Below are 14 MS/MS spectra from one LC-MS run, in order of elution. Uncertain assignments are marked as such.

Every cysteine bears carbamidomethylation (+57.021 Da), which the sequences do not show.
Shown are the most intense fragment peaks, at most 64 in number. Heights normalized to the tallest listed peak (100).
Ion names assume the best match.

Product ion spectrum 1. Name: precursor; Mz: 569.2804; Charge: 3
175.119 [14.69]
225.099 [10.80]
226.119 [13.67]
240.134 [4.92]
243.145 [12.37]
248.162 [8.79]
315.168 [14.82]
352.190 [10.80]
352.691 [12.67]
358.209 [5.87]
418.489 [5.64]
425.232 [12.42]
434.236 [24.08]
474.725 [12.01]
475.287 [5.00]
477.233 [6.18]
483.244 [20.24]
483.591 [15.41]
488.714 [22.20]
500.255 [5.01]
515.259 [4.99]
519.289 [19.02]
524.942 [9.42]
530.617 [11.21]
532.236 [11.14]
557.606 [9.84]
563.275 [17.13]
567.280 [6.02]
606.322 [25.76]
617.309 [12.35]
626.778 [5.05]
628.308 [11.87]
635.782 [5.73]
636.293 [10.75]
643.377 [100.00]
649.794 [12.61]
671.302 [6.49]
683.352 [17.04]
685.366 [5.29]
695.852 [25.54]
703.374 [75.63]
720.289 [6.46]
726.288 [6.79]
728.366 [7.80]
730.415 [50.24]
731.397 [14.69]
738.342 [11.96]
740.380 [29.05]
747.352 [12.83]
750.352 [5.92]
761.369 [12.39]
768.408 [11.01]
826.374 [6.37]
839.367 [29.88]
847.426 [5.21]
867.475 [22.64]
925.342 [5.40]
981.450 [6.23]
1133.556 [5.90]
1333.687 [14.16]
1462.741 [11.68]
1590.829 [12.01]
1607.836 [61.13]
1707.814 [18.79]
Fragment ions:
y2: 248.162
y4: 475.287
y6: 643.377
y7: 730.415
y8: 867.475
y8 2+: 434.236
b2: 243.145
b7: 726.288
b8: 839.367
b9 2+: 488.714
b10 2+: 532.236
y3-H2O: 358.209
y8-H2O 2+: 425.232
y14-H3PO4 2+: 683.352
y15-H3PO4 2+: 740.380
b2-NH3: 226.119
b7-H3PO4: 628.308
b10-H3PO4 2+: 483.244
b12-H3PO4: 1133.556
b12-H3PO4 2+: 567.280
p-H2O 3+: 563.275
int(HS): 225.099
Potential peptides:
- KNS[Phospho]ASSAIHSPAVQTK - 0.50
- KNSAS[Phospho]SAIHSPAVQTK - 0.30
- KNSASS[Phospho]AIHSPAVQTK - 0.15

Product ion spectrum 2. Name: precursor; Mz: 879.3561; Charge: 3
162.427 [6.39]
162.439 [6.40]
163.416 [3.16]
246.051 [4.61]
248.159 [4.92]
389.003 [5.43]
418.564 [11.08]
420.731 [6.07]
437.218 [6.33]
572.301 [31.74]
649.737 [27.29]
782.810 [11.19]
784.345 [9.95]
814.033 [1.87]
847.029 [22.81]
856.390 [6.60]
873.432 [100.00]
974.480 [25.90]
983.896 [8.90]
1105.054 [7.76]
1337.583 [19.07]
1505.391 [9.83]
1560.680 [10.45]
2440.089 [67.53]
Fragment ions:
y2: 248.159
y8: 873.432
y8 2+: 437.218
y9: 974.480
b5: 572.301
y8-NH3: 856.390
y17-H3PO4 2+: 983.896
b13-H3PO4 2+: 782.810
Potential peptides:
- KEDAKPET[Phospho]ES[Phospho]EEETPVENGETK - 0.60

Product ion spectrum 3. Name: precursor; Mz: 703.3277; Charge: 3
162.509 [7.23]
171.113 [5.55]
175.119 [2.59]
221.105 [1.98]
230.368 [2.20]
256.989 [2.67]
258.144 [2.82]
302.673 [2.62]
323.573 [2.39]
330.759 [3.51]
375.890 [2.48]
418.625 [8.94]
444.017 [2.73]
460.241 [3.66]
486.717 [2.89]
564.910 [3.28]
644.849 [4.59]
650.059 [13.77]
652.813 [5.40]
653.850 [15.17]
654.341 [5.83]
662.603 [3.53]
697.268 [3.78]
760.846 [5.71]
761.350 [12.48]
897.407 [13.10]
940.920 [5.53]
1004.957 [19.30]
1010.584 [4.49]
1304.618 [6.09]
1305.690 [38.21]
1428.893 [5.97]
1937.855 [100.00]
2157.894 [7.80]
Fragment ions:
y11: 1304.618
y11 2+: 652.813
y13 2+: 760.846
y15 2+: 897.407
y16 2+: 940.920
y17: 1937.855
y18 2+: 1004.957
b2: 171.113
y2-H2O: 258.144
Potential peptides:
- VAGSCISEPLKEDTTEDEK - 0.90

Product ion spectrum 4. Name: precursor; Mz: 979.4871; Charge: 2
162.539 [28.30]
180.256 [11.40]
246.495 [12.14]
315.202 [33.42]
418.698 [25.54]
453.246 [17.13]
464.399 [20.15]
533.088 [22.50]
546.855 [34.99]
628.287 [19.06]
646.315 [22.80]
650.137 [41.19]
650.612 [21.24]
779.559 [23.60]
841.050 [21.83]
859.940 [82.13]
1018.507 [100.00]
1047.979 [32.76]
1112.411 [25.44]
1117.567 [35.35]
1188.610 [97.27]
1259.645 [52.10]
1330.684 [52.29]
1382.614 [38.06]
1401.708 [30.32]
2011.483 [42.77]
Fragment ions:
y3: 315.202
y10: 1018.507
y11: 1117.567
y12: 1188.610
y13: 1259.645
y14: 1330.684
y15: 1401.708
b7: 628.287
Potential peptides:
- SAEPTAAAAAVTETTAAEPAK - 0.90

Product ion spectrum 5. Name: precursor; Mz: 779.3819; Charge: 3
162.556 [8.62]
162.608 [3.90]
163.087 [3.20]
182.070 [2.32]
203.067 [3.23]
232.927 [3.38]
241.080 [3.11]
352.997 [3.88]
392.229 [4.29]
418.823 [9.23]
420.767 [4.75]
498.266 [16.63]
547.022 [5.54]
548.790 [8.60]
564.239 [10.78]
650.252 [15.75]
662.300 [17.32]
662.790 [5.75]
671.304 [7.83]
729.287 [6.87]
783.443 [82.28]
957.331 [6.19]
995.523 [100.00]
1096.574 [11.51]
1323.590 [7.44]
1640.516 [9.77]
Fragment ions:
y7: 783.443
y7 2+: 392.229
y9: 995.523
y9 2+: 498.266
y10: 1096.574
y10 2+: 548.790
b10 2+: 564.239
b12 2+: 671.304
b12-H2O: 1323.590
b12-H2O 2+: 662.300
b12-NH3 2+: 662.790
int(DS): 203.067
Potential peptides:
- KRSSGELS[Phospho]DSLTPDPNNLLGR - 0.15
- KRSS[Phospho]GELSDSLTPDPNNLLGR - 0.15
- KRS[Phospho]SGELSDSLTPDPNNLLGR - 0.15
- KRSSGELSDS[Phospho]LTPDPNNLLGR - 0.10

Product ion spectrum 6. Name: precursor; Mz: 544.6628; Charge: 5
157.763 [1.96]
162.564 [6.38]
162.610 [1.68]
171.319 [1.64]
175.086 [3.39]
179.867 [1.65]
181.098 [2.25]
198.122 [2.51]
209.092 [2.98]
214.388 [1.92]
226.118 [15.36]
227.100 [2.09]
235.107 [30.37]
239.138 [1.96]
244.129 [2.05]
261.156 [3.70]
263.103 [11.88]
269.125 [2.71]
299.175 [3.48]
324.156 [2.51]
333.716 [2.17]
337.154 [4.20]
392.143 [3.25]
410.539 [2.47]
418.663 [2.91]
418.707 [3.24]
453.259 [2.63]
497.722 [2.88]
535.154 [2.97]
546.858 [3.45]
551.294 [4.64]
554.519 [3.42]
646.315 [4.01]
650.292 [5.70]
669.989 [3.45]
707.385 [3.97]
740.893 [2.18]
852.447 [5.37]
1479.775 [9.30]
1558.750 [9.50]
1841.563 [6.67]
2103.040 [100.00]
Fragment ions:
y2: 261.156
y12: 1479.775
y14 2+: 852.447
y18: 2103.040
b2: 263.103
b3: 392.143
y2-NH3: 244.129
a2: 235.107
int(PQ-CO): 198.122
int(PQ): 226.118
int(PGN): 269.125
Potential peptides:
- DFEPQPGNMSHPRPWLGLDHFNK - 0.90

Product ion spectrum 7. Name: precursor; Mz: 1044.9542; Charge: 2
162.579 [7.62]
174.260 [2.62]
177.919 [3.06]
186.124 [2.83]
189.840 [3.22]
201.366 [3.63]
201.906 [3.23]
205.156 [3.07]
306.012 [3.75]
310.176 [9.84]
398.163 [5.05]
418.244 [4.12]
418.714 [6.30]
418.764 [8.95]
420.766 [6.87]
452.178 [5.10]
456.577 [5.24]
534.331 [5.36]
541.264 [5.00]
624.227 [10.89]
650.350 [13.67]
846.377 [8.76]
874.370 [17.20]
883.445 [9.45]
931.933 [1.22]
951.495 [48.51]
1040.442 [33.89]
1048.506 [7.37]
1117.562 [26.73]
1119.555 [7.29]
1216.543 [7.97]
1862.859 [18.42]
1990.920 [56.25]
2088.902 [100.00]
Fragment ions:
y2: 310.176
y8: 951.495
y16: 1862.859
y16 2+: 931.933
b4: 452.178
b6: 624.227
b8: 874.370
y10-H3PO4: 1117.562
b10-H3PO4: 1040.442
a8: 846.377
p: 2088.902
Potential peptides:
- [Gln->pyro-Glu]-QDPQGDIHPS[Phospho]PPGQYVYK - 0.90

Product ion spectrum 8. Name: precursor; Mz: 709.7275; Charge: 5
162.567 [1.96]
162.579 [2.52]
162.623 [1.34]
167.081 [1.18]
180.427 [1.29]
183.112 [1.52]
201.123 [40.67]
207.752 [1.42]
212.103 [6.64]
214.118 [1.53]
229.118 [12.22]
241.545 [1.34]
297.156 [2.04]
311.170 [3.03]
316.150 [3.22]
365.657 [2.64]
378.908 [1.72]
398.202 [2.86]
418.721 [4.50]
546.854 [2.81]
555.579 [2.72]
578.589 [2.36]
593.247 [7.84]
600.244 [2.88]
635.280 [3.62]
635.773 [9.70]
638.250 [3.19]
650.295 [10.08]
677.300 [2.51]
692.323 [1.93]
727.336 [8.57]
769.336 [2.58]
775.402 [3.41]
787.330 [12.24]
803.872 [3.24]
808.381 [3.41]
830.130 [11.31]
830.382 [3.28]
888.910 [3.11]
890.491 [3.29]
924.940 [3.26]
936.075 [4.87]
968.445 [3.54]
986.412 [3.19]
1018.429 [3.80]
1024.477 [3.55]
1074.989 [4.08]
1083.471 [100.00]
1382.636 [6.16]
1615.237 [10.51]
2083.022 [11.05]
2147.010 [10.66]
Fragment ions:
y6: 593.247
y7 2+: 365.657
y8: 787.330
y10: 986.412
y11: 1083.471
y13 2+: 635.280
y14: 1382.636
y15 2+: 727.336
y21: 2147.010
y26 3+: 936.075
b2: 229.118
b14 3+: 555.579
a2: 201.123
int(NP): 212.103
int(PAQ): 297.156
int(NPSV): 398.202
Potential peptides:
- DLNPSVLFSCHQEHQDALAIADPAQGHGSCGGR - 0.90

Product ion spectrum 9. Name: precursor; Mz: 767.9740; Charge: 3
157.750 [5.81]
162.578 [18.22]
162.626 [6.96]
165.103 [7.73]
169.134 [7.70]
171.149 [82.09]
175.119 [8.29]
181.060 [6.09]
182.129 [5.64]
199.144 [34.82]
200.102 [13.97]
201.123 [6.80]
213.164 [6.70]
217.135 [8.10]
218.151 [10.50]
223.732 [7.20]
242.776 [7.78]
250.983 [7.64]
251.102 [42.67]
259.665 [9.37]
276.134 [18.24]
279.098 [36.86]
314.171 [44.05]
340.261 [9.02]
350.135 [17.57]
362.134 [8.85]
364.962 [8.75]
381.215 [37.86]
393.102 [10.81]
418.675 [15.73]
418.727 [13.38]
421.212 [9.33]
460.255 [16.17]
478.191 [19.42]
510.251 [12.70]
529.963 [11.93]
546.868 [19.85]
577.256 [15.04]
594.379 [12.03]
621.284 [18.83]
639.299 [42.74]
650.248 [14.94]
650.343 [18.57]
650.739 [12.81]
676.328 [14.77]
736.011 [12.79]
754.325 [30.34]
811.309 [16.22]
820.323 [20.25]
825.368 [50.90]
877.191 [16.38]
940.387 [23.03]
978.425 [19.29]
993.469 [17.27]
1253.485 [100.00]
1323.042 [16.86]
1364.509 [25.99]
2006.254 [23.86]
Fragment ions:
y2: 218.151
y3: 381.215
y4: 510.251
y5: 639.299
y6: 754.325
y7: 825.368
y8: 940.387
b2: 199.144
b3: 314.171
b6: 676.328
y2-NH3: 201.123
y5-H2O: 621.284
y11-H3PO4: 1253.485
a2: 171.149
int(AQ): 200.102
int(DY-CO): 251.102
int(QF): 276.134
int(DY): 279.098
int(DYA): 350.135
int(DYAQ): 478.191
Potential peptides:
- VVDYAQFQES[Phospho]DDADEEYAK - 0.99

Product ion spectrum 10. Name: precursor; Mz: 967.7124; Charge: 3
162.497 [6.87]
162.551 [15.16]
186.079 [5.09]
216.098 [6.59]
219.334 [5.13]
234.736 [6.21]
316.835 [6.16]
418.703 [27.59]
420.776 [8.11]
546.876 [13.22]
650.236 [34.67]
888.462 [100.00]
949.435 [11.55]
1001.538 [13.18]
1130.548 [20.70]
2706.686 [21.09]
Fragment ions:
y8: 888.462
y9: 1001.538
b2: 216.098
Potential peptides:
- SQDSGEDGCQFDS[Phospho]DYELPSHTTAFK - 0.25
- SQDS[Phospho]GEDGCQFDSDYELPSHTTAFK - 0.25

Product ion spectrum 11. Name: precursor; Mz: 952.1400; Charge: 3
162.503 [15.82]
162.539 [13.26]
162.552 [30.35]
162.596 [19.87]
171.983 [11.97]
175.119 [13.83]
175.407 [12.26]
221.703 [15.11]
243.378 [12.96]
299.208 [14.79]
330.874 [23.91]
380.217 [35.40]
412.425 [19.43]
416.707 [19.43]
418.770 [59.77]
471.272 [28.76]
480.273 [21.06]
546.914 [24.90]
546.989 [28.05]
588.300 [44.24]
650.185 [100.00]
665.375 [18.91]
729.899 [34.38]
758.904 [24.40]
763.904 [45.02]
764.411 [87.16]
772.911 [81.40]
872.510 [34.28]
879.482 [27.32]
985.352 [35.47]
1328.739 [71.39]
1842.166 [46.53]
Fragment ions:
y5: 588.300
y8: 985.352
b7 2+: 380.217
b8: 872.510
b9 2+: 480.273
b12: 1328.739
b14 2+: 772.911
b9-H2O 2+: 471.272
b14-H2O 2+: 763.904
b14-NH3 2+: 764.411
Potential peptides:
- RPPASLHISLQQESIVLDDS[Phospho]PSQEK - 0.85

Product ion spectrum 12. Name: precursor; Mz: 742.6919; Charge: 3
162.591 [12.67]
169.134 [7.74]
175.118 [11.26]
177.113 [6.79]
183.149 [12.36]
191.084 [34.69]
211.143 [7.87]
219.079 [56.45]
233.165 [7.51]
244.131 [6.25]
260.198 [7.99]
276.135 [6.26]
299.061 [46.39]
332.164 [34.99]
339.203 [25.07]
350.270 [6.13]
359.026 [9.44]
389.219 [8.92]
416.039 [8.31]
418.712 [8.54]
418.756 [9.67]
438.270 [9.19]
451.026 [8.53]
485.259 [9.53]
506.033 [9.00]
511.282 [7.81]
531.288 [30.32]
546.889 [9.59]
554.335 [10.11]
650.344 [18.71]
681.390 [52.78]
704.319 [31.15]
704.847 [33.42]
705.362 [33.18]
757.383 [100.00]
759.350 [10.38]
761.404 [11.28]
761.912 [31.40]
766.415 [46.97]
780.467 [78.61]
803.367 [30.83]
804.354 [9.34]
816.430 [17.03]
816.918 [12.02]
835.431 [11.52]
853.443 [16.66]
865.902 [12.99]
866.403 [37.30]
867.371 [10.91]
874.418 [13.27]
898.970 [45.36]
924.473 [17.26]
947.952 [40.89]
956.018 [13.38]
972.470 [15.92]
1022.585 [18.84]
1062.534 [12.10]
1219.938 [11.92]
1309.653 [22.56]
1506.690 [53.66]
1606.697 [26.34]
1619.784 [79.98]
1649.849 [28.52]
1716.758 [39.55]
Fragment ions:
y1: 175.118
y4: 531.288
y6: 757.383
y11 2+: 704.319
y12: 1506.690
y13: 1619.784
y14 2+: 874.418
y15 2+: 947.952
b2: 219.079
b3: 332.164
y11-H3PO4: 1309.653
y13-H3PO4 2+: 761.404
y14-H3PO4: 1649.849
y14-NH3 2+: 865.902
y15-H3PO4 2+: 898.970
a2: 191.084
int(FQ): 276.135
int(LFQ): 389.219
Potential peptides:
- SMLFQLVTRPDT[Phospho]PELQDR - 0.95

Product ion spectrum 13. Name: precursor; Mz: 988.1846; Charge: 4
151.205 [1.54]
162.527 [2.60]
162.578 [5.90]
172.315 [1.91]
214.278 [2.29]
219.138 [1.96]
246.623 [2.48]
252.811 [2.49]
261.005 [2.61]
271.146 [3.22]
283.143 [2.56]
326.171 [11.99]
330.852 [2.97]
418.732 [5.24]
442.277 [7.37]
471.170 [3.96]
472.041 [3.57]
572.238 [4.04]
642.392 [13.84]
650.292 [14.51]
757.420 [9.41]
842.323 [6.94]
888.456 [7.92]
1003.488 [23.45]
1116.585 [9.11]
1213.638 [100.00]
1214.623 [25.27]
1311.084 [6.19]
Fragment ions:
y4: 442.277
y6: 642.392
y7: 757.420
y8: 888.456
y9: 1003.488
y10: 1116.585
y11: 1213.638
b3-H3PO4: 283.143
int(PLD): 326.171
int(PLDMD): 572.238
Potential peptides:
- VNS[Phospho]LCTEDES[Phospho]PHKQFSTSSIDLTPLDMDSLPVAR - 0.10
- VNSLCTEDES[Phospho]PHKQFS[Phospho]TSSIDLTPLDMDSLPVAR - 0.05
- VNSLCTEDES[Phospho]PHKQFSTSS[Phospho]IDLTPLDMDSLPVAR - 0.05
- VNSLCTEDES[Phospho]PHKQFSTS[Phospho]SIDLTPLDMDSLPVAR - 0.05

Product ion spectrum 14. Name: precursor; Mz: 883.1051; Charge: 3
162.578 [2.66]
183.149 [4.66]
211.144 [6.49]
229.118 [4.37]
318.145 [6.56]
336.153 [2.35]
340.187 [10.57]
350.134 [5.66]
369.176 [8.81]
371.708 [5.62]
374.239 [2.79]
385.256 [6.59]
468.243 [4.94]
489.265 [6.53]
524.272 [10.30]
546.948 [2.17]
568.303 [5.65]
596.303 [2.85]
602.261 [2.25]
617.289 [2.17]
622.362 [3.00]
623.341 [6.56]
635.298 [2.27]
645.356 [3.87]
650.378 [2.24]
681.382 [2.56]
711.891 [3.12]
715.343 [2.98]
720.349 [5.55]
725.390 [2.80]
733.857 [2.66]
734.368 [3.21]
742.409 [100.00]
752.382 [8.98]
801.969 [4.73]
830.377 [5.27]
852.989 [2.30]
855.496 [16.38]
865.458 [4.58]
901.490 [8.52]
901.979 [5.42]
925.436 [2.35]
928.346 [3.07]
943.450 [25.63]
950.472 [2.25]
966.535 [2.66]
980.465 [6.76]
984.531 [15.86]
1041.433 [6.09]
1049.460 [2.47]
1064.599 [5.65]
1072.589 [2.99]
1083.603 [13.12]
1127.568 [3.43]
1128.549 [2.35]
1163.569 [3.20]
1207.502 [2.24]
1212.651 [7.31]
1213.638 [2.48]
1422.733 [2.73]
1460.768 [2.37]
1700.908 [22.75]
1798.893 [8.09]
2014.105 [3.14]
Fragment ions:
y3: 374.239
y4: 489.265
y6: 645.356
y7: 742.409
y7 2+: 371.708
y8: 855.496
y9: 984.531
y10: 1083.603
y11: 1212.651
y13 2+: 711.891
b9: 928.346
b10: 1041.433
b8-H3PO4: 715.343
b9-H3PO4: 830.377
b10-H3PO4: 943.450
b12-H2O: 1207.502
int(IP-CO): 183.149
int(IP): 211.144
int(DI): 229.118
int(PLE): 340.187
int(PGVD): 369.176
int(PGVDV): 468.243
int(PSPLE): 524.272
int(PGVDVQ): 596.303
int(PSPLEV): 623.341
int(PLEVEL): 681.382
Potential peptides:
- S[Phospho]SMAGLSVDIPSPLEVELPGVDVQK - 0.40
- SSMAGLS[Phospho]VDIPSPLEVELPGVDVQK - 0.35
- SS[Phospho]MAGLSVDIPSPLEVELPGVDVQK - 0.20

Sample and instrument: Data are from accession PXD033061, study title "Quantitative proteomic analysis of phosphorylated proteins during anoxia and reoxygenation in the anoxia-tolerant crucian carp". Biological source: Carassius carassius. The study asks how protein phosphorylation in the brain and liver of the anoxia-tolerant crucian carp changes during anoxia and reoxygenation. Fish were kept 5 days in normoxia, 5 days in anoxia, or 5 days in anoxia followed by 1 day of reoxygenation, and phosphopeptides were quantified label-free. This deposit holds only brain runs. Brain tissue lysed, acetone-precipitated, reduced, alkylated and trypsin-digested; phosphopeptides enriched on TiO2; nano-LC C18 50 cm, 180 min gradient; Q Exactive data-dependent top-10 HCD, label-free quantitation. Proteolytic enzyme: trypsin. The peptides were measured on Q Exactive.